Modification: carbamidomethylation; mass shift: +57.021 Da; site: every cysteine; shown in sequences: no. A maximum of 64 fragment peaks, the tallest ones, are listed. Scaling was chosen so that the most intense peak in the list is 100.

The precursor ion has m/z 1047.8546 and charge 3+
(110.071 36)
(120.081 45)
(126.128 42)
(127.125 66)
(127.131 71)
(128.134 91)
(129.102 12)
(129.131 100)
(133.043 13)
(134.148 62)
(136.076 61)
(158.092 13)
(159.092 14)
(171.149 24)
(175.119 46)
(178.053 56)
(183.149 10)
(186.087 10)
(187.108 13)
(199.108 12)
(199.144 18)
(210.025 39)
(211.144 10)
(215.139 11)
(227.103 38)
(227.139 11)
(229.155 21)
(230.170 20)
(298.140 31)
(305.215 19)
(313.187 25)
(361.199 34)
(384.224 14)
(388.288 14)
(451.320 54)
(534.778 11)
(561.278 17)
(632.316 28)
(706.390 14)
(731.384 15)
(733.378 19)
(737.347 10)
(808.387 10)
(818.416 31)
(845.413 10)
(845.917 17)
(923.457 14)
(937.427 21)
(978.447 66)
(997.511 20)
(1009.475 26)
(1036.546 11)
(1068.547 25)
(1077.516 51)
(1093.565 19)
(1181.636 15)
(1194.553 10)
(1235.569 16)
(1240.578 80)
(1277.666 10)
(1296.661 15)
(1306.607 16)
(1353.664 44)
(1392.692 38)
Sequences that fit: {"VVNAPIFHVNADDPEAVIYVCSVAAEWR": "99%"}
Molecular formula: C142H213N37O42S
Calculated mass: 3140.5390 Da
From protein: 2-oxoglutarate dehydrogenase-like, mitochondrial (Ogdhl, E9Q7L0)
Stretches of unproven order: P5-D12, P14-A16, A25-E26
Fragment assignments: immonium H = 110.071 | immonium F = 120.081 | immonium C(cam) = 133.043 | immonium Y = 136.076 | y1-NH3 = 158.092 | immonium W = 159.092 | a2 = 171.149 | y1 = 175.119 | b2 = 199.144 | internal-PEA = 298.140 | b3 = 313.187 | y2 = 361.199 | b4 = 384.224 | y4 = 561.278 | y5 = 632.316 | y6 = 731.384 | y7 = 818.416 | b16++ = 845.413 | b16++ isotope = 845.917 | y8 = 978.447 | y9 = 1077.516 | y10 = 1240.578 | b12 = 1277.666 | y11 = 1353.664 | b13 = 1392.692

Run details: Species in the dataset: Acyrthosiphon pisum and Mus musculus. Sample conditions: material: tissue membrane protein fraction (pooled TMT mix of six tissues); tmt channels: kidney, heart, brain, liver, brown adipose tissue, white adipose tissue (2 replicates each), tissue mixture; extract: SDC-ACE enriched de-palmitoylated peptides; method: TMTpro labelling, high pH RP fractionation, Orbitrap Exploris 480, HCD; fraction: high pH fraction 03. Protein cleavage by trypsin. The fragments were produced by HCD.